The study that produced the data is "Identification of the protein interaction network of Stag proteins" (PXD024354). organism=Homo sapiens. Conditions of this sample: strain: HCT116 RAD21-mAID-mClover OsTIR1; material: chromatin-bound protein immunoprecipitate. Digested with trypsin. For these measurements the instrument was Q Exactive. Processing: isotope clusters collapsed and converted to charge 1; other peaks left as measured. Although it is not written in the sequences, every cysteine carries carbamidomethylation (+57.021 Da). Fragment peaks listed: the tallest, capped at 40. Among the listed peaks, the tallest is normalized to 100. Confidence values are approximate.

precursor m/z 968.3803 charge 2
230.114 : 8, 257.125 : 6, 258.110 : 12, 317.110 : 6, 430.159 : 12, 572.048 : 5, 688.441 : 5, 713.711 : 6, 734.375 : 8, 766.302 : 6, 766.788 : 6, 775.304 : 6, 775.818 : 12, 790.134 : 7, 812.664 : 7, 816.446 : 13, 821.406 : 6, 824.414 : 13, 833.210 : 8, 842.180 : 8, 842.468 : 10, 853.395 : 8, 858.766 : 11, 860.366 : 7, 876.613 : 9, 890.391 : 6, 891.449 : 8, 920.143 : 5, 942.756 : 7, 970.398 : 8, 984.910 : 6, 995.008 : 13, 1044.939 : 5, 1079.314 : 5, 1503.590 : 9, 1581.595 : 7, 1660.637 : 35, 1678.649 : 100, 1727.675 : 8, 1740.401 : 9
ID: GAEEGEDDRDRANGQDDS
Confidence: tentative
Neutral mass: 1934.746 Da
Ion assignments: y15 1678.65 | y15-18 1660.64 | b3 258.11 | a3 230.11 | y14-17(2+) 766.79 | y14-18(2+) 766.30 | y14(2+) 775.30